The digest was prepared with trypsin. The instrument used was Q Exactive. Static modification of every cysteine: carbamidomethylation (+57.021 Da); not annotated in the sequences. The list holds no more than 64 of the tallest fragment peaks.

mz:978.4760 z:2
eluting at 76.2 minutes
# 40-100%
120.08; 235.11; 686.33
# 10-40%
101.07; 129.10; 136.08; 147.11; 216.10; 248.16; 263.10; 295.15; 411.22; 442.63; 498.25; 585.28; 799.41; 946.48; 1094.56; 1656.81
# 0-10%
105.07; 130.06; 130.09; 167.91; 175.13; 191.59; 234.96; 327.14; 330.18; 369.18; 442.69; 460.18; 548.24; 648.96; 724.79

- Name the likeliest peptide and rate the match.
  - DFSQANSLFFLTSSYTK, probability 99%

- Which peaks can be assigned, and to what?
  235.11 (a2), 120.08 (F immonium), 686.33 (y6), 216.10 (SQ internal), 263.10 (b2), 136.08 (Y immonium), 248.16 (y2), 147.11 (y1), 946.48 (y8), 585.28 (y5), 295.15 (FF internal), 799.41 (y7), 498.25 (y4), 129.10 (y1-H2O), 101.07 (Q immonium), 411.22 (y3), 460.18 (b4-H2O), 130.09 (y1-NH3)

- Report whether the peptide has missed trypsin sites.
  No, none.

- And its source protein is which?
  MFS transporter (FUT82_13205, A0AAE6IV89, Treponema phagedenis), residues 493 to 509; the same sequence is also encoded elsewhere (other genes: 1).

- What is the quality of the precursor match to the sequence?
  The error is +3.2 ppm relative to the theoretical m/z of 978.4729.